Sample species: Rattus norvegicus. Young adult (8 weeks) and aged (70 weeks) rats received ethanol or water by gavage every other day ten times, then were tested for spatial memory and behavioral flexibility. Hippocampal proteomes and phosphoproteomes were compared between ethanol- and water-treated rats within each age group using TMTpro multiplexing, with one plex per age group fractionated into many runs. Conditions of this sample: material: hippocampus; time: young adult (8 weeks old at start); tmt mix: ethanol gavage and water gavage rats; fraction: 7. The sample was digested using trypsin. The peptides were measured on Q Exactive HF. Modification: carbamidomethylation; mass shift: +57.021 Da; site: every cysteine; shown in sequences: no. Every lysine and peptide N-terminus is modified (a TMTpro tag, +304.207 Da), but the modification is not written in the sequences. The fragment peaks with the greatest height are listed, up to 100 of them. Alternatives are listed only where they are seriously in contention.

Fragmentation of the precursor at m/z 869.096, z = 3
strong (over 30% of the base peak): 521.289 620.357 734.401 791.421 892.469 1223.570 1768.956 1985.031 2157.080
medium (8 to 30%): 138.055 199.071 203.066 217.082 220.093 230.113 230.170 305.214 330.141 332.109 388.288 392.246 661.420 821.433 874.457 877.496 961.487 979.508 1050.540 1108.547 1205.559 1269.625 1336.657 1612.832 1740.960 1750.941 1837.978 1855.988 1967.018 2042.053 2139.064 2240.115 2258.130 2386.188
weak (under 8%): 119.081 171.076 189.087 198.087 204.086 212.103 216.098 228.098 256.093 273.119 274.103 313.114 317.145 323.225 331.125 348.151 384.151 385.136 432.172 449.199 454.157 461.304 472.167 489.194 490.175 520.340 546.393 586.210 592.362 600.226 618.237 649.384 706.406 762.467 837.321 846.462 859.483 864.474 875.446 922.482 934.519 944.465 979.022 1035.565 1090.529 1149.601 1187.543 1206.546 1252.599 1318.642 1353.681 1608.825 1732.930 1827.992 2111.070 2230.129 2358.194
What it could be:
1. SEVNGTSEDIKSEGDTQSN [high, 99%]
PTMs: only the fixed ones
Theoretical neutral mass: 2604.2648 Da
Intensity explained: 79%
Backbone bonds with an ion: 17 of 18
Protein match: Luc7-like protein (A0ABK0LUQ5)
Protein positions: 414-432
Order taken from the database: S18-N19
Fragment assignments:
  220.093 y2
  348.151 y3
  449.199 y4
  837.321 y8
  1269.625 y9
  392.246 b1
  521.289 b2
  620.357 b3
  734.401 b4
  791.421 b5
  892.469 b6
  979.508 b7
  1108.547 b8
  1223.570 b9
  1336.657 b10
  1768.956 b11
  1855.988 b12
  1985.031 b13
  2042.053 b14
  2157.080 b15
  2258.130 b16
  2386.188 b17
  203.066 y2-NH3
  330.141 y3-H2O
  331.125 y3-NH3
  432.172 y4-NH3
  1252.599 y9-NH3
  874.457 b6-H2O
  875.446 b6-NH3
  961.487 b7-H2O
  1090.529 b8-H2O
  1205.559 b9-H2O
  1206.546 b9-NH3
  1318.642 b10-H2O
  1750.941 b11-H2O
  1837.978 b12-H2O
  1967.018 b13-H2O
  2139.064 b15-H2O
  2240.115 b16-H2O
  592.362 a3
  706.406 a4
  864.474 a6
  1740.960 a11
  1827.992 a12
  2230.129 a16
  2358.194 a17
  171.076 TS-H2O internal
  189.087 TS internal
  198.087 QS-H2O internal
  199.071 SE-H2O internal
  212.103 TQ-H2O internal
  216.098 QS internal
  217.082 SE internal
  230.113 TQ internal
  256.093 SEG-H2O internal
  273.119 NGT internal
  274.103 SEG internal
  317.145 TQS internal
  332.109 SED internal
  520.340 KS internal
  546.393 IK internal
  649.384 KSE internal
  661.420 DIK internal
  762.467 IKSE internal
  305.214 tag ion